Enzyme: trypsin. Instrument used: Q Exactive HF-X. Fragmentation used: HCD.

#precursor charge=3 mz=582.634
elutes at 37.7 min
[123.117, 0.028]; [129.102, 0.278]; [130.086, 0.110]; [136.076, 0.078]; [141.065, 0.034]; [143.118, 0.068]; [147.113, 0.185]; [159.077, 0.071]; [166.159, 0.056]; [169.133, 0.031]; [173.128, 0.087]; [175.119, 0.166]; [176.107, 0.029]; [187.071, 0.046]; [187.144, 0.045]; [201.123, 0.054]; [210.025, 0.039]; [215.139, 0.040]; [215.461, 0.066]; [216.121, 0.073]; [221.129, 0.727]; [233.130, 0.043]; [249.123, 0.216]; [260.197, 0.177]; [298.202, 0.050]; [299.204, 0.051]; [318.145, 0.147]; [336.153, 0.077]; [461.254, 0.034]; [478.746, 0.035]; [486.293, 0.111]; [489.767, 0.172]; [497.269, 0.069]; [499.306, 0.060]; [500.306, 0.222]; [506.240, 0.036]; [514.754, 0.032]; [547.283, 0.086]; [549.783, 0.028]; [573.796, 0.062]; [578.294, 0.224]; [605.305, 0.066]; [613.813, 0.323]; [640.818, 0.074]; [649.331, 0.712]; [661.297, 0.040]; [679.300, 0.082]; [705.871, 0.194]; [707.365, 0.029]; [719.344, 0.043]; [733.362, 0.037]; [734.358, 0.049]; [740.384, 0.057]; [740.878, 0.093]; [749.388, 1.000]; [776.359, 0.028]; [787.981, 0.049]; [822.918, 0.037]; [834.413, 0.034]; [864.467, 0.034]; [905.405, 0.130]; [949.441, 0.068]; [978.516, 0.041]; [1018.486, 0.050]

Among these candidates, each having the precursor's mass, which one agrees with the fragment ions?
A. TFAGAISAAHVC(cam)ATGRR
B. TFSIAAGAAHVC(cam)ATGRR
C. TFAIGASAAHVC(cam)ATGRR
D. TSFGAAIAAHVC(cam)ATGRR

Option B, TFSIAAGAAHVC(cam)ATGRR. b and y ions matched in the spectrum: 6 for A, 11 for B, 6 for C and 6 for D.

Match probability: 0.99
Peak annotations:
y(15)²⁺	749.388
a(2)	221.129
y(13)²⁺	649.331
y(12)²⁺	613.813
y(11)²⁺	578.294
b(2)	249.123
y(14)²⁺	705.871
y(1)	175.119
b(3)-H2O	318.145
y(15)-NH3²⁺	740.878
internal SI-CO	173.128
b(3)	336.153
y(13)-NH3²⁺	640.818
internal TG	159.077
y(12)-NH3²⁺	605.305
y(15)-H2O²⁺	740.384
internal SI	201.123
y(16)²⁺	822.918
y(8)²⁺	478.746
internal TG-H2O	141.065
y(10)²⁺	549.783